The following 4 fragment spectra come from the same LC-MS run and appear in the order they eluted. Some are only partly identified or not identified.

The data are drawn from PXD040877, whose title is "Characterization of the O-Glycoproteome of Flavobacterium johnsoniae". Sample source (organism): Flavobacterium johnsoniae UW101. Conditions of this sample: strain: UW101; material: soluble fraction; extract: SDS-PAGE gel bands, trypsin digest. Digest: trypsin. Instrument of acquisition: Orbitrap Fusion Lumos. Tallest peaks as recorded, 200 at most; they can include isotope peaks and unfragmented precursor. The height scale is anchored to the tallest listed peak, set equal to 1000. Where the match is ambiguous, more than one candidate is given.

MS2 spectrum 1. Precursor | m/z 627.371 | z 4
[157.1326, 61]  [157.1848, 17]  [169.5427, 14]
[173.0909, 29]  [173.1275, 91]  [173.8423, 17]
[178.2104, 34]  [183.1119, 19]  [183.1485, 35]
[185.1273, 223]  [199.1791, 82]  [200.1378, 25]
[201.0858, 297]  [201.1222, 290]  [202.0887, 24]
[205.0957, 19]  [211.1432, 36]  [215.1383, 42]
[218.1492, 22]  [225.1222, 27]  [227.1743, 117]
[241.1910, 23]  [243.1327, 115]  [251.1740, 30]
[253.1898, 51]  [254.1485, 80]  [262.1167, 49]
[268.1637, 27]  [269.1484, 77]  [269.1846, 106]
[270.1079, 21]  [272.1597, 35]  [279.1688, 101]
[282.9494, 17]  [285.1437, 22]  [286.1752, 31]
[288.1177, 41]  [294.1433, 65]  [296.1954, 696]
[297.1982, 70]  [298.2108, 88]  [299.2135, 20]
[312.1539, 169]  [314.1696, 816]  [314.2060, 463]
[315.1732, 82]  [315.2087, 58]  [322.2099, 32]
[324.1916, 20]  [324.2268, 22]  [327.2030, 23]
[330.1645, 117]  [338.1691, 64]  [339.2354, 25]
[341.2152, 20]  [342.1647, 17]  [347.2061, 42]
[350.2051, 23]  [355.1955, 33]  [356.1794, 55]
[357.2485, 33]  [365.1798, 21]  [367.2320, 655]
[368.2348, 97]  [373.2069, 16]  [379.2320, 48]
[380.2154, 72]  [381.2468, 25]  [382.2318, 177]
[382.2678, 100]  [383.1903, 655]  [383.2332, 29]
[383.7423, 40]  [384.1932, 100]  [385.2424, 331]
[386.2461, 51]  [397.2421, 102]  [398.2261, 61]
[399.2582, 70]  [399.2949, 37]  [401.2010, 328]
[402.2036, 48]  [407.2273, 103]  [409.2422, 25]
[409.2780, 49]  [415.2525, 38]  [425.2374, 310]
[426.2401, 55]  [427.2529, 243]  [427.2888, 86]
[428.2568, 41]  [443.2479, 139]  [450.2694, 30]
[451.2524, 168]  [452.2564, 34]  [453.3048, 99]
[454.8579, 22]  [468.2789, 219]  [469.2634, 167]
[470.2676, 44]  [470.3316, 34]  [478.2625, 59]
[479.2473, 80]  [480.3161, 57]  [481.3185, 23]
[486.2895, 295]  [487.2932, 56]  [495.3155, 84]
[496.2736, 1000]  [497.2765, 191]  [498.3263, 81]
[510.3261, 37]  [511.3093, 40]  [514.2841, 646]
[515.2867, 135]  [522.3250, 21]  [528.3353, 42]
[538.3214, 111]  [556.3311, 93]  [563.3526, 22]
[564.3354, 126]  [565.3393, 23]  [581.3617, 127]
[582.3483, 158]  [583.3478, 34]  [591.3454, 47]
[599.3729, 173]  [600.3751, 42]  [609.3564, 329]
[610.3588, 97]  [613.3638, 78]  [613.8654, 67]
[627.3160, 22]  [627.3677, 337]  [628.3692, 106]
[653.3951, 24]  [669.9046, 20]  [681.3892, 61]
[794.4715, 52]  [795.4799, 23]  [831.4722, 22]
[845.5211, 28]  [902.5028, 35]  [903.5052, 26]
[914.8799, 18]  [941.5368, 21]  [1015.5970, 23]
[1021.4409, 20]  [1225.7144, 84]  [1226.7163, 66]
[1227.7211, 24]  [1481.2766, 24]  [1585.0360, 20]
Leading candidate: LPDKNILLFGGIPLIAHSILYAK, strong
Mods: none | Theoretical neutral mass: 2505.4723 Da | Share of listed intensity explained: 13% | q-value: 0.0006 | Organism: Flavobacterium johnsoniae
Fragment annotation: 218.1492 y2, 831.4722 y7, 902.5028 y8, 1015.5970 y9, 1225.7144 y11, 613.3638 y11++, 409.2422 y11+++, 669.9046 y12++, 609.3564 y17+++, 211.1432 b2, 681.3892 b6, 794.4715 b7, 556.3311 b10++, 200.1378 y2-H2O, 201.1222 y2-NH3, 407.2273 y7-H2O++, 443.2479 y8-NH3++, 941.5368 b18-H2O++, 183.1485 a2, 653.3951 a6, 627.3677 precursor++++, 613.8654 y11++ iso1, 795.4799 b7 iso1, 903.5052 y8 iso1, 1226.7163 y11 iso1, 1227.7211 y11 iso2

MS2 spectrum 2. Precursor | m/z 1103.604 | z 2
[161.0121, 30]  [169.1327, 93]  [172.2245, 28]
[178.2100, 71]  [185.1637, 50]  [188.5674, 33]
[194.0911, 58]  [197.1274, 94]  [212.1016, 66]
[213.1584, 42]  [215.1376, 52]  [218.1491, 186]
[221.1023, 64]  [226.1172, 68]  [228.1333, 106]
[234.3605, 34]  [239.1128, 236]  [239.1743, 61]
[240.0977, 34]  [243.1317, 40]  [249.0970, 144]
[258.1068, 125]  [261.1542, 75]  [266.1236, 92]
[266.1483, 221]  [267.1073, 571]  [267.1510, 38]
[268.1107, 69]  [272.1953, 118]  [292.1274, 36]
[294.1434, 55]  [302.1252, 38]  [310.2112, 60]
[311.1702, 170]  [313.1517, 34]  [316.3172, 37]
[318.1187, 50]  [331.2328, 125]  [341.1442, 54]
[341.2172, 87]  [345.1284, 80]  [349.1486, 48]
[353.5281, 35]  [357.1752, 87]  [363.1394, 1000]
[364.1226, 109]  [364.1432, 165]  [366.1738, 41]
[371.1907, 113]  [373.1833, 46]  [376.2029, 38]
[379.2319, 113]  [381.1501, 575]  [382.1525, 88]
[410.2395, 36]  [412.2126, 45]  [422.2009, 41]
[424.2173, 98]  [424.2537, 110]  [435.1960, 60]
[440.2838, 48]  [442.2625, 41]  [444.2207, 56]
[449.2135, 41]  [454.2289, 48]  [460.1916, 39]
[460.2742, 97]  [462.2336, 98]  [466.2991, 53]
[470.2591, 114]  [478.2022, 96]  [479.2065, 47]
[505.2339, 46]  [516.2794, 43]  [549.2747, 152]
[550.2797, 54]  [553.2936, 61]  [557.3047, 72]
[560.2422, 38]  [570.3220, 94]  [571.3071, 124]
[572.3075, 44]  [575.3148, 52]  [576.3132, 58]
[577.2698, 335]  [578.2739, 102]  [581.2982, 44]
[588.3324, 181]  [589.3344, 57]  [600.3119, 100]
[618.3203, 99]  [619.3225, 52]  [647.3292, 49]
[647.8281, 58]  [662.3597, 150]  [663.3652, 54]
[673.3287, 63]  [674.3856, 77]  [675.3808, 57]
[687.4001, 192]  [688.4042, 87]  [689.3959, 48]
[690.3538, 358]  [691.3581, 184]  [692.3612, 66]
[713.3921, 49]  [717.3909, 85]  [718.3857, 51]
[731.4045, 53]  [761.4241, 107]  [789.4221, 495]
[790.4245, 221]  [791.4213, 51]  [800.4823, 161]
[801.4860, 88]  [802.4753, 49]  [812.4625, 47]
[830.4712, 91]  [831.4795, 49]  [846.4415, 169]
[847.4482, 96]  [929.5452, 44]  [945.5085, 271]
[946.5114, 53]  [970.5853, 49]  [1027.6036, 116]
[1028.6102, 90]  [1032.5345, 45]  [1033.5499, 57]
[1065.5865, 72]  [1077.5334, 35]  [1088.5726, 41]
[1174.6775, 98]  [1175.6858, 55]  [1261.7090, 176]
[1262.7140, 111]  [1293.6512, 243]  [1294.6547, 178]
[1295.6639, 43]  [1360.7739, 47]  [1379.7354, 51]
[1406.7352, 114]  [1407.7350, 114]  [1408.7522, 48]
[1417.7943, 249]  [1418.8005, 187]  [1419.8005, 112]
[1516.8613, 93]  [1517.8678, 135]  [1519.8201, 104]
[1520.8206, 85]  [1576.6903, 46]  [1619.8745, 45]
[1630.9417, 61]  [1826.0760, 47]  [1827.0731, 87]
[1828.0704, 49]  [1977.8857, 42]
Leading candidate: HENPVLVGVSFGGILVQEIAK, very strong
Mods: none | Theoretical neutral mass: 2205.2158 Da | Share of listed intensity explained: 76% | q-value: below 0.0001 | Organism: Flavobacterium johnsoniae
Fragment annotation: 218.1491 y2, 331.2328 y3, 460.2742 y4, 588.3324 y5, 687.4001 y6, 800.4823 y7, 970.5853 y9, 1027.6036 y10, 1174.6775 y11, 1261.7090 y12, 1360.7739 y13, 1417.7943 y14, 1516.8613 y15, 1826.0760 y18, 267.1073 b2, 381.1501 b3, 478.2022 b4, 577.2698 b5, 690.3538 b6, 789.4221 b7, 846.4415 b8, 945.5085 b9, 1032.5345 b10, 1293.6512 b13, 647.3292 b13++, 1406.7352 b14, 1519.8201 b15, 442.2625 y4-H2O, 570.3220 y5-H2O, 571.3071 y5-NH3, 249.0970 b2-H2O, 363.1394 b3-H2O, 364.1226 b3-NH3, 460.1916 b4-H2O, 560.2422 b5-NH3, 673.3287 b6-NH3, 581.2982 b11-H2O++, 239.1128 a2, 549.2747 a5, 662.3597 a6, 761.4241 a7, 169.1327 PV-CO internal, 185.1637 VL-CO internal, 197.1274 PV internal, 212.1016 NP internal, 213.1584 VL internal, 215.1376 EI-CO internal, 228.1333 VQ internal, 240.0977 QE-H2O internal, 243.1317 EI internal, 258.1068 QE internal, 292.1274 SFG internal, 310.2112 PVL internal, 311.1702 NPV internal, 341.1442 ENP internal, 341.2172 LVQ internal, 349.1486 SFGG internal, 357.1752 VQE internal, 371.1907 QEI internal, 424.2537 NPVL internal, 466.2991 PVLVG internal, 470.2591 LVQE internal, 268.1107 b2 iso1, 364.1432 b3-H2O iso1, 382.1525 b3 iso1, 479.2065 b4 iso1, 550.2797 a5 iso1, 572.3075 y5-NH3 iso1, 578.2739 b5 iso1, 589.3344 y5 iso1, 647.8281 b13++ iso1, 663.3652 a6 iso1, 688.4042 y6 iso1, 691.3581 b6 iso1, 692.3612 b6 iso2, 790.4245 b7 iso1, 791.4213 b7 iso2, 801.4860 y7 iso1, 847.4482 b8 iso1, 946.5114 b9 iso1, 1028.6102 y10 iso1, 1175.6858 y11 iso1, 1262.7140 y12 iso1, 1294.6547 b13 iso1, 1295.6639 b13 iso2, 1407.7350 b14 iso1, 1418.8005 y14 iso1, 1419.8005 y14 iso2, 1517.8678 y15 iso1, 1520.8206 b15 iso1, 1827.0731 y18 iso1, 1828.0704 y18 iso2

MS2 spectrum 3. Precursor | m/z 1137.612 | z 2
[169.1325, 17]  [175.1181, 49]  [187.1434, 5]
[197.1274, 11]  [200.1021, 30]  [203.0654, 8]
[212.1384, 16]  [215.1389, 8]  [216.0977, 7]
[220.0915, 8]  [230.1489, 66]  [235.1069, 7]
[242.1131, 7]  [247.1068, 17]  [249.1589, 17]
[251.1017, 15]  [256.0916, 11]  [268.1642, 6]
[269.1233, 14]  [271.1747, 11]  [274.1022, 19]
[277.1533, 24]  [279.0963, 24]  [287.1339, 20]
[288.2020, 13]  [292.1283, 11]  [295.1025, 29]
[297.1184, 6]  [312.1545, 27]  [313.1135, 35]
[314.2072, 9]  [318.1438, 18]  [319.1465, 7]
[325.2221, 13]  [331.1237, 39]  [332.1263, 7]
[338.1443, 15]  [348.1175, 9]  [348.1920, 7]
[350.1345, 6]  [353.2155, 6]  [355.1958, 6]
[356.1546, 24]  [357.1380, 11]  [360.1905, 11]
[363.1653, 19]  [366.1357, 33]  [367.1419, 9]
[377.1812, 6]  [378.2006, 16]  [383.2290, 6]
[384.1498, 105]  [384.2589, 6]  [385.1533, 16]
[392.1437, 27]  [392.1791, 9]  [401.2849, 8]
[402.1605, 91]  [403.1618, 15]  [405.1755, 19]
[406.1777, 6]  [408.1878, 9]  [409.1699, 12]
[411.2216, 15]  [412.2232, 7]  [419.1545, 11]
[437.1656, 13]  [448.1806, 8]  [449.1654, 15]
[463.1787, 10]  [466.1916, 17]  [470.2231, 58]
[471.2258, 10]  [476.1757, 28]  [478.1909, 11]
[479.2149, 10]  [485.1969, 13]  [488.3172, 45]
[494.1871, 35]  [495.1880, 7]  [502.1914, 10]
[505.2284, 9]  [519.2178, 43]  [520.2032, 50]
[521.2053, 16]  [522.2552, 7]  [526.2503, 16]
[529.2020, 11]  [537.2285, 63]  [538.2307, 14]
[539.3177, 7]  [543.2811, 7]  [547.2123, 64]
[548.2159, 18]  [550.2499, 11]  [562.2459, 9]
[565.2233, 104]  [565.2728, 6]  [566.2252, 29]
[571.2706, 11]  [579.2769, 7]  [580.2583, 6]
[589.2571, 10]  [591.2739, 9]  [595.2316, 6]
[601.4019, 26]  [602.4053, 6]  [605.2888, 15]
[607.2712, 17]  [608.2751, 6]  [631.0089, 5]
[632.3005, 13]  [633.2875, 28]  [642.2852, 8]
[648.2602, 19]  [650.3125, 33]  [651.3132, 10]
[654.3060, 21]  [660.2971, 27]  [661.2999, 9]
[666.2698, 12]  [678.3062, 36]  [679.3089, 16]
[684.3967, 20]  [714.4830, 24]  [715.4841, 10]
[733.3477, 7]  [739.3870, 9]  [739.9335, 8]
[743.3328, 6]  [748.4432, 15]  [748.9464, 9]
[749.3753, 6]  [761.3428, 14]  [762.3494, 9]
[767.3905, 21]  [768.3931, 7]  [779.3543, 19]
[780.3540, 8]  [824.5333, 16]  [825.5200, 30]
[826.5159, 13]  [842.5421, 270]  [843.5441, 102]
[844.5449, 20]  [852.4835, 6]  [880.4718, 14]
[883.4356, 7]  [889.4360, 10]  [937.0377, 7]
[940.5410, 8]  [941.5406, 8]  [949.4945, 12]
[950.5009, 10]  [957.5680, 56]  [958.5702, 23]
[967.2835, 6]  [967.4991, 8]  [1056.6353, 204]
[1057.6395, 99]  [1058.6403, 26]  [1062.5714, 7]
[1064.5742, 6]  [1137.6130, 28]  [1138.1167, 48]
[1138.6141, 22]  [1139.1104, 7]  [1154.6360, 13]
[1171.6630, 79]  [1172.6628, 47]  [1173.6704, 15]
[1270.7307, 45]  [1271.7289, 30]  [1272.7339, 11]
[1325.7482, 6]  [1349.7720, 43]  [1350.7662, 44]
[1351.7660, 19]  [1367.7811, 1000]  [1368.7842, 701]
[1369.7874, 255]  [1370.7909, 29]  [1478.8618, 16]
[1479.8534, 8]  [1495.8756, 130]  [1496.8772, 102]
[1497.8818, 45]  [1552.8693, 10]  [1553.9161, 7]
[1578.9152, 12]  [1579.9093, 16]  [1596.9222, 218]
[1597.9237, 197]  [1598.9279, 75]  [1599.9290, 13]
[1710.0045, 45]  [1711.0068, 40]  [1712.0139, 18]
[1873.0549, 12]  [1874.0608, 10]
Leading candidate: AGASDYITKPVDVDQLLSLLR, very strong
Mods: none | Theoretical neutral mass: 2273.2267 Da | Share of listed intensity explained: 84% | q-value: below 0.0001 | Organism: Flavobacterium johnsoniae
Fragment annotation: 175.1181 y1, 288.2020 y2, 401.2849 y3, 488.3172 y4, 601.4019 y5, 714.4830 y6, 842.5421 y7, 957.5680 y8, 1056.6353 y9, 1171.6630 y10, 1270.7307 y11, 1367.7811 y12, 684.3967 y12++, 1495.8756 y13, 748.4432 y13++, 1596.9222 y14, 1710.0045 y15, 1873.0549 y16, 937.0377 y16++, 200.1021 b3, 287.1339 b4, 402.1605 b5, 565.2233 b6, 678.3062 b7, 779.3543 b8, 271.1747 y2-NH3, 384.2589 y3-NH3, 824.5333 y7-H2O, 825.5200 y7-NH3, 940.5410 y8-NH3, 1154.6360 y10-NH3, 1349.7720 y12-H2O, 1350.7662 y12-NH3, 1478.8618 y13-NH3, 739.9335 y13-NH3++, 1578.9152 y14-H2O, 1579.9093 y14-NH3, 1064.5742 y19-H2O++, 269.1233 b4-H2O, 384.1498 b5-H2O, 547.2123 b6-H2O, 660.2971 b7-H2O, 761.3428 b8-H2O, 889.4360 b9-H2O, 543.2811 b11-H2O++, 537.2285 a6, 650.3125 a7, 1137.6130 precursor++, 169.1325 PV-CO internal, 187.1434 IT-CO internal, 197.1274 PV internal, 203.0654 SD internal, 212.1384 TK-H2O internal, 215.1389 IT internal, 216.0977 GAS internal, 230.1489 TK internal, 249.1589 YI-CO internal, 251.1017 DY-CO internal, 256.0916 ASD-H2O internal, 274.1022 ASD internal, 277.1533 YI internal, 279.0963 DY internal, 312.1545 PVD internal, 314.2072 LLS internal, 325.2221 KPV internal, 331.1237 GASD internal, 360.1905 YIT-H2O internal, 378.2006 YIT internal, 392.1791 DYI internal, 411.2216 PVDV internal, 437.1656 ASDY internal, 479.2149 SDYI internal, 526.2503 PVDVD internal, 654.3060 PVDVDQ internal, 332.1263 GASD internal iso1, 385.1533 b5-H2O iso1, 403.1618 b5 iso1, 412.2232 PVDV internal iso1, 538.2307 a6 iso1, 548.2159 b6-H2O iso1, 566.2252 b6 iso1, 602.4053 y5 iso1, 651.3132 a7 iso1, 661.2999 b7-H2O iso1, 679.3089 b7 iso1, 715.4841 y6 iso1, 748.9464 y13++ iso1, 762.3494 b8-H2O iso1, 780.3540 b8 iso1, 826.5159 y7-NH3 iso1, 843.5441 y7 iso1, 844.5449 y7 iso2, 941.5406 y8-NH3 iso1, 958.5702 y8 iso1, 1057.6395 y9 iso1, 1058.6403 y9 iso2, 1138.1167 precursor++ iso1, 1138.6141 precursor++ iso2, 1139.1104 precursor++ iso3, 1172.6628 y10 iso1, 1173.6704 y10 iso2, 1271.7289 y11 iso1, 1272.7339 y11 iso2, 1351.7660 y12-NH3 iso1, 1368.7842 y12 iso1, 1369.7874 y12 iso2, 1370.7909 y12 iso3, 1479.8534 y13-NH3 iso1, 1496.8772 y13 iso1, 1497.8818 y13 iso2, 1597.9237 y14 iso1, 1598.9279 y14 iso2, 1599.9290 y14 iso3, 1711.0068 y15 iso1, 1712.0139 y15 iso2, 1874.0608 y16 iso1

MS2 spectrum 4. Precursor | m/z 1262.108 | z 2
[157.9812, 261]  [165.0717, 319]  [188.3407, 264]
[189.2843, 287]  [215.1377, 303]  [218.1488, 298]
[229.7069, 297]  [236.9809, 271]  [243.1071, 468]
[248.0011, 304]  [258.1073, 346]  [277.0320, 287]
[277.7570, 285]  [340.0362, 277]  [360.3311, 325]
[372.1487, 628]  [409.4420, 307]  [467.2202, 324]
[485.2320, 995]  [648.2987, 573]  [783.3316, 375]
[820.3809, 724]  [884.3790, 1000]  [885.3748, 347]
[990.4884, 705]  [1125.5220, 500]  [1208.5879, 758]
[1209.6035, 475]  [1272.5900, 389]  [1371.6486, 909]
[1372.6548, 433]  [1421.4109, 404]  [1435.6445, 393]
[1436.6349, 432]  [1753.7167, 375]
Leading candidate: LNQEIFETLYFAAVTASM(+15.99)EMAK, weak; alternatively LNQEIFETLYFAAVTASMEM(+15.99)AK, very weak
Organism: Flavobacterium johnsoniae
Fragment annotation under the best match: 218.1488 y2, 783.3316 y7, 884.3790 y8, 1125.5220 y11, 1272.5900 y12, 1435.6445 y13, 485.2320 b4, 648.2987 y6-CH4SO, 820.3809 y8-CH4SO, 990.4884 y10-CH4SO, 1208.5879 y12-CH4SO, 1371.6486 y13-CH4SO, 467.2202 b4-H2O, 372.1487 NQE internal, 885.3748 y8 iso1, 1372.6548 y13-CH4SO iso1